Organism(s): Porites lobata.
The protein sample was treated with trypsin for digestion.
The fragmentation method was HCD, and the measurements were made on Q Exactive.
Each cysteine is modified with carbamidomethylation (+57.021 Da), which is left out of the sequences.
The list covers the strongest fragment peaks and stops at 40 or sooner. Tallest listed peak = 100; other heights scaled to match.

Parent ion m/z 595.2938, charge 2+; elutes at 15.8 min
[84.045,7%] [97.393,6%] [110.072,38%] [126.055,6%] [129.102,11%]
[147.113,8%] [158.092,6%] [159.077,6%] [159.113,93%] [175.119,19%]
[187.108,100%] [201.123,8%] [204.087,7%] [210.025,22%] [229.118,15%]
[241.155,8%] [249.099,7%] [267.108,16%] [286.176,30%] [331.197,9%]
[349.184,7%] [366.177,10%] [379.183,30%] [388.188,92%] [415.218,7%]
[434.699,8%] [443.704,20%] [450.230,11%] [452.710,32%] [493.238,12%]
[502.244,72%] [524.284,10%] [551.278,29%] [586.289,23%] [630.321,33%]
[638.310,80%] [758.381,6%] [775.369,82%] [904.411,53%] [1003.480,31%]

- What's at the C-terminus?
  Arginine, symbol R.

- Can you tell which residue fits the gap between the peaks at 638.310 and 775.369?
  Here the gap is 137.059, a match for histidine (H) with its residue mass of 137.059.

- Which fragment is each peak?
  84.045 (imm E-H2O), 110.072 (imm H), 158.092 (y1-NH3), 159.113 (a2), 175.119 (y1), 187.108 (b2), 201.123 (int(VE-CO)), 229.118 (int(VE)), 249.099 (int(EH-H2O)), 267.108 (int(EH)), 286.176 (b3), 349.184 (y3), 366.177 (int(VEH)), 379.183 (y7-H2O++), 388.188 (y7++), 415.218 (b4), 443.704 (y8-H2O++), 450.230 (y4), 452.710 (y8++), 493.238 (y9-H2O++), 502.244 (y9++), 551.278 (y5), 586.289 (prec-H2O++), 638.310 (y6), 775.369 (y7), 904.411 (y8), 1003.480 (y9)

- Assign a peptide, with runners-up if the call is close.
  SVVEHSTTSSR
Chance of being right: 99%

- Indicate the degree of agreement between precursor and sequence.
  Expected m/z 595.2940; deviation -0.4 ppm.